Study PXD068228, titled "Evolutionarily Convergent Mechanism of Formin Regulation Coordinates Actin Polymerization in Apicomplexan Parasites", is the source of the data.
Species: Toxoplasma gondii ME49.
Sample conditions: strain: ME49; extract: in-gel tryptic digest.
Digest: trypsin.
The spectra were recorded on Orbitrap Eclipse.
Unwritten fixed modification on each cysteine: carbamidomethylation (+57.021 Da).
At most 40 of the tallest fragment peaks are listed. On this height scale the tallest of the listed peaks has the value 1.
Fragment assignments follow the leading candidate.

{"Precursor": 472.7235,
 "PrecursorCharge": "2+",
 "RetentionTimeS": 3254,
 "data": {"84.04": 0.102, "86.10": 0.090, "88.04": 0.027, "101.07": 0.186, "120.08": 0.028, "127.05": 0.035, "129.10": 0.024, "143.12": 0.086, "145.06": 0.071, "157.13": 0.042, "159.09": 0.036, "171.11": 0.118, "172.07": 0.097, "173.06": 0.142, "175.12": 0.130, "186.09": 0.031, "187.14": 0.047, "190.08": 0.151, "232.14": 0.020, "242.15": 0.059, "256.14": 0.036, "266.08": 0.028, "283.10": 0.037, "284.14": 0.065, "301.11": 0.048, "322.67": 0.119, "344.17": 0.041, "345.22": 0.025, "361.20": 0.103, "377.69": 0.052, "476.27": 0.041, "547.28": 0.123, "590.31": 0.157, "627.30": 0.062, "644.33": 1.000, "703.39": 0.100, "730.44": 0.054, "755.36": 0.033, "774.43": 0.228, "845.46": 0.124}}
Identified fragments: y4 644.33 | Imm-Q 101.07 | b2 173.06 | y1 175.12 | y3 547.28 | y4++ 322.67 | y2 361.20 | Imm-Q-NH3 84.04 | a2 145.06 | int PW 284.14 | y4-NH3 627.30 | b3 301.11 | y2-NH3 344.17 | b3-H2O 283.10 | Imm-W 159.09 | int PW-CO 256.14 | y5-NH3 755.36 | int GQ 186.09 | a1 88.04
Candidates: {"DGQPWWR": "99%"}
Elemental formula: C44H57N13O11; Calculated monoisotopic mass: 943.4300 Da; Precursor mass error: +2.5 ppm; Share of listed intensity explained: 60%; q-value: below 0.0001; Measured neutral mass: 943.432 Da; Order not fixed by the main ion series: D1-G2